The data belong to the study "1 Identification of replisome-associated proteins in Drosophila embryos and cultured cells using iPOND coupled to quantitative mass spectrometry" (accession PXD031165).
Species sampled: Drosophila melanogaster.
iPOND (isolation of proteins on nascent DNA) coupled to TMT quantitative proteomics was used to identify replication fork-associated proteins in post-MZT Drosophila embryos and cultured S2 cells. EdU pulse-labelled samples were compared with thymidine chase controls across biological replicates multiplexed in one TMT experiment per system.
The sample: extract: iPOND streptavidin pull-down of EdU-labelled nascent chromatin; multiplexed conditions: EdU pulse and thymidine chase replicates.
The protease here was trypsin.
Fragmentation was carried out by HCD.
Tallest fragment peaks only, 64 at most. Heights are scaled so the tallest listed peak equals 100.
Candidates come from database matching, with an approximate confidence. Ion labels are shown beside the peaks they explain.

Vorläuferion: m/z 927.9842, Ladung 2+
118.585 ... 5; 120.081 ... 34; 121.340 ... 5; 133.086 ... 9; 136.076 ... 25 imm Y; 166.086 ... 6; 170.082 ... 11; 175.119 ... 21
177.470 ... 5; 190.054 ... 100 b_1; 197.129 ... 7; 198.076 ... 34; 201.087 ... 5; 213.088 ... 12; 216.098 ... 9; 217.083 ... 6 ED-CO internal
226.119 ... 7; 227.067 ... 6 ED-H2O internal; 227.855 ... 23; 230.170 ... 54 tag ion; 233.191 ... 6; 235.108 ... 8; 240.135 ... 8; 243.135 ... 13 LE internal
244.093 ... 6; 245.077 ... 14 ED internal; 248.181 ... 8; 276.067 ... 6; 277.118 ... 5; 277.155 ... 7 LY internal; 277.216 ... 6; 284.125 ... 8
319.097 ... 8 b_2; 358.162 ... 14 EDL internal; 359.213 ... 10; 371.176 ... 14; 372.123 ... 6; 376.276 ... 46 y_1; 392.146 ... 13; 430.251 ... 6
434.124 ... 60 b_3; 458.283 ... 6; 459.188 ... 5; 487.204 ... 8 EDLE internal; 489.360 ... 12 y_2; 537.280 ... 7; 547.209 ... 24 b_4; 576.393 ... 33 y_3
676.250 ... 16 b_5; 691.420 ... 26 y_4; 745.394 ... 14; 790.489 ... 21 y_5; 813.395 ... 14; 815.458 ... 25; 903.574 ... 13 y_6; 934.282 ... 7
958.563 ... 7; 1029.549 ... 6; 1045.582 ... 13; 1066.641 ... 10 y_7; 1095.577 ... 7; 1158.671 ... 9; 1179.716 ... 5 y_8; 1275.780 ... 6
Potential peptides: {"[Acetyl]-M[Oxidation]EDLELYLVDSLK[TMT6plex]": "99%"}
Mods: acetylation on the N-terminus, oxidation on M1 and a TMT 6/10/11-plex tag on K13 | Calculated mass: 1853.9535 Da | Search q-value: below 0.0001 | Measured neutral mass: 1853.954 Da